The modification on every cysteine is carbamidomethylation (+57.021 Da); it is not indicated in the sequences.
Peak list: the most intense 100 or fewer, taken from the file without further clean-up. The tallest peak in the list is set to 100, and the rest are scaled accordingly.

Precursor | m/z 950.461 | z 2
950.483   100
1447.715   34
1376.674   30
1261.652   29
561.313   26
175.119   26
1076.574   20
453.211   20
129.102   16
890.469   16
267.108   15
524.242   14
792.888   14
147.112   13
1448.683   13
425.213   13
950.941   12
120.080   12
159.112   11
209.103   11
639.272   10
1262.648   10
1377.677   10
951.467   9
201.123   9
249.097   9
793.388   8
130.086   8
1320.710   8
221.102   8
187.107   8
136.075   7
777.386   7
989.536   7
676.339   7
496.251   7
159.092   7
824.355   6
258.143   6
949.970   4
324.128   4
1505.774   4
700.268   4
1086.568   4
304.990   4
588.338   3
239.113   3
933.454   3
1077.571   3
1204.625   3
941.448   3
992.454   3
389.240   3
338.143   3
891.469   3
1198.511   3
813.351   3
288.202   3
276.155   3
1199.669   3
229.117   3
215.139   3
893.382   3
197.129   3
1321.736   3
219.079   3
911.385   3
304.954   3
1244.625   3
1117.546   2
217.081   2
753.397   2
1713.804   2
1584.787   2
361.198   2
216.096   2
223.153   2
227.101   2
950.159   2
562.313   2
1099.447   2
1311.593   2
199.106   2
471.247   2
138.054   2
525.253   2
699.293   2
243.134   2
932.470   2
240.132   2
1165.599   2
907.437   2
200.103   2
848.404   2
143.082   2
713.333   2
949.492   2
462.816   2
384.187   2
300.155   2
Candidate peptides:
1. SVEHADGQSVLTDSLWR	confident
Chemical formula: C81H126N24O29
Monoisotopic mass: 1898.9123 Da
Bonds covered: 14 of 16
Residues whose order the peaks leave open: S1-V2, S14-L15
Ion assignments: y1 at 175.119; y2 at 361.198; y4 at 561.313; y5 at 676.339; y6 at 777.386; y7 at 890.469; y8 at 989.536; y9 at 1076.574; y10 at 1204.625; y11 at 1261.652; y12 at 1376.674; y13 at 1447.715; y14 at 1584.787; y14 2+ at 792.888; y15 at 1713.804; b2 at 187.107; b4 at 453.211; b5 at 524.242; b6 at 639.272; b8 at 824.355; b9 at 911.385; y11-NH3 at 1244.625; y15-H2O 2+ at 848.404; b9-H2O at 893.382; a2 at 159.112; a4 at 425.213; a5 at 496.251; parent-H2O 2+ at 941.448; internal LT-H2O at 197.129; internal SL at 201.123; internal HA at 209.103; internal LT at 215.139; internal QS at 216.096; internal TD at 217.081; internal VE at 229.117; internal EH-CO at 239.113; internal EH-H2O at 249.097; internal EH at 267.108; internal HAD at 324.128; internal EHA at 338.143; imm. W at 159.092; y4 M+1 at 562.313; y14 2+ M+1 at 793.388; y7 M+1 at 891.469; y9 M+1 at 1077.571; y11 M+1 at 1262.648; y12 M+1 at 1377.677

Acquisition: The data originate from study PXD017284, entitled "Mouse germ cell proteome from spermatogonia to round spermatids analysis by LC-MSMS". Species: Mus musculus. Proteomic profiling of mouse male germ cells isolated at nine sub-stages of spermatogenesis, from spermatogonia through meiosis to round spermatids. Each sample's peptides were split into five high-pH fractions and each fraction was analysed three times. Conditions of this sample: material: male germ cells; fraction: fraction 1. Digested with trypsin. MS instrument: Q Exactive HF | fragmentation: HCD.